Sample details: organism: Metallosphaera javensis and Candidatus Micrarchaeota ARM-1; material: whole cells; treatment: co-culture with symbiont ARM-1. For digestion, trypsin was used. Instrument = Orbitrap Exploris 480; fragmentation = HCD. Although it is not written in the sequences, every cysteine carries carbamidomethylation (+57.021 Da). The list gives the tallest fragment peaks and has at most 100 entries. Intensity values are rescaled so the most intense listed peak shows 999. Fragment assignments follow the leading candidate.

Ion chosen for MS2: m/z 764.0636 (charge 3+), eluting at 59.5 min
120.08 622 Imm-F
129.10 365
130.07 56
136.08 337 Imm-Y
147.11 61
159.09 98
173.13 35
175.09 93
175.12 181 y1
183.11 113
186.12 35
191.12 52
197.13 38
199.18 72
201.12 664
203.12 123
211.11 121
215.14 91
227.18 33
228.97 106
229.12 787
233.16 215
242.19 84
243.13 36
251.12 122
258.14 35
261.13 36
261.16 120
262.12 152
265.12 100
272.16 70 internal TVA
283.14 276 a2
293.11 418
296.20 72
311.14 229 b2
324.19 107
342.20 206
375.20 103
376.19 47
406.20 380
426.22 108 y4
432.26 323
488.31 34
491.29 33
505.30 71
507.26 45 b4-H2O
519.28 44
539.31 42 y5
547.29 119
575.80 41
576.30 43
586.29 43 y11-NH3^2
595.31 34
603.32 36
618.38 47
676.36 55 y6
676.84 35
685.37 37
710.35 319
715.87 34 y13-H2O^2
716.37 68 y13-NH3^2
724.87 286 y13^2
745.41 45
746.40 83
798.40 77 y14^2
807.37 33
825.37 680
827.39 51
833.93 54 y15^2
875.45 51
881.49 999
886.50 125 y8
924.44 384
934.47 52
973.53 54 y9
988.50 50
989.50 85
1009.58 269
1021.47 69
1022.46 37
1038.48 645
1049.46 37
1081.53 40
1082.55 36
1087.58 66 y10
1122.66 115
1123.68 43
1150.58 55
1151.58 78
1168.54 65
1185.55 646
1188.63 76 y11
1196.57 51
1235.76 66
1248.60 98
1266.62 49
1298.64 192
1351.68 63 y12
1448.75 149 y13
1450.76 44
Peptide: YFITVAFPYTNSPLHIGHGR
Estimated probability: 99%
Modified residues: none | Elemental formula: C109H156N28O27 | Monoisotopic mass: 2289.1695 Da | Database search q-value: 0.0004 | Stretches of unproven order: Y1-F2, I3-V5, P13-L14, G17-G19